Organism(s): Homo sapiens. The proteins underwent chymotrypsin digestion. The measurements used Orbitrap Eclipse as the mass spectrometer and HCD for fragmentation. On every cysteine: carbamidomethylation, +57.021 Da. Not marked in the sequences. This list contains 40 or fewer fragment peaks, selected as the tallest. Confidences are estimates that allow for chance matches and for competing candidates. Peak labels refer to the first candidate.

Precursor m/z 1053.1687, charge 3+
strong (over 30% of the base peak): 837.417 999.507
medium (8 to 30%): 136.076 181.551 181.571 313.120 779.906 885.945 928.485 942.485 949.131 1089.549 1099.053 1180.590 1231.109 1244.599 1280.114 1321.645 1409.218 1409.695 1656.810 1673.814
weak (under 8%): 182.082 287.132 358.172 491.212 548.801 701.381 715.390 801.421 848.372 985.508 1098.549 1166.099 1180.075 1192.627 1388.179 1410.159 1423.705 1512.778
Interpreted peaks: 837.417 = b15^2+ | 999.507 = b18^2+ | 1673.814 = b15 | 942.485 = b17^2+ | 1244.599 = b22^2+ | 1099.053 = b20^2+ M+1 | 1089.549 = b20-H2O^2+ | 779.906 = b14^2+ | 1321.645 = b24-H2O^2+ | 136.076 = Y immonium | 313.120 = y2 | 1656.810 = b15-NH3 | 1280.114 = b23^2+ | 885.945 = b16^2+ | 1180.075 = b21^2+ | 1192.627 = b11-NH3 | 491.212 = internal PTYE | 1098.549 = b20^2+ | 548.801 = b10^2+ | 182.082 = y1 | 358.172 = internal ATNA | 715.390 = b13^2+
Peptide candidates:
- LAQERARAAEIGYEDPINPTYEATNAMY [90%]
Monoisotopic mass: 3156.4822 Da | Precursor error: +0.6 ppm | Explained intensity: 66% | Bond coverage: 13 of 27